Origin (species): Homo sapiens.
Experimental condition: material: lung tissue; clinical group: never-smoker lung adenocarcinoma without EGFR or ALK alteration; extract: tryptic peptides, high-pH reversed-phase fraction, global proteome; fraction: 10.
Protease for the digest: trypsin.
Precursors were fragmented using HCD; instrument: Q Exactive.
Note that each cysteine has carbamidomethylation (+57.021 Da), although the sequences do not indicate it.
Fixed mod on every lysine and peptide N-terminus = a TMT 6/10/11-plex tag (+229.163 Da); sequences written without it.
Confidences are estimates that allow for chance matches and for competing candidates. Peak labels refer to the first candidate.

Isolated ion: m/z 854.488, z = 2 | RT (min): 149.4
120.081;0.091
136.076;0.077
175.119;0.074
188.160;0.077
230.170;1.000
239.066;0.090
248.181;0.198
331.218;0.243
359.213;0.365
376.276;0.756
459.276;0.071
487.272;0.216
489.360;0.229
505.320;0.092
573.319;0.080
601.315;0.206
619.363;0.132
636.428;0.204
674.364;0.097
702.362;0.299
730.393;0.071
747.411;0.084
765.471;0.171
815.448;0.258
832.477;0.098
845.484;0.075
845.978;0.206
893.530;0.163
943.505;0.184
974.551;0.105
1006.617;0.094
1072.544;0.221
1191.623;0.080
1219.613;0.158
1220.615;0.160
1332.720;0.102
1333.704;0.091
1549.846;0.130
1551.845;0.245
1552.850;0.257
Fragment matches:
y(1)+	376.28
y(2)+	489.36
y(3)+	636.43
y(4)+	765.47
y(5)+	893.53
y(6)+	1006.62
b(1)+	359.21
b(2)+	487.27
b(3)+	601.32
b(4)+	702.36
b(5)+	815.45
b(6)+	943.51
b(7)+	1072.54
b(8)+	1219.61
a(1)+	331.22
a(2)+	459.28
a(3)+	573.32
a(4)+	674.36
a(8)+	1191.62
prec-H2O++	845.48
prec-NH3++	845.98
immonium F	120.08
whole tag	230.17
b(8)+ iso1	1220.62
Peptide candidates: {"EQNTLQEFLK": 0.99}
Modified residues: only the fixed ones
Elemental formula: C71[13C]8H128N16[15N]2O23
Intensity explained: 75%
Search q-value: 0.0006
Termini: one end was not made by the enzyme
Order not fixed by the main ion series: none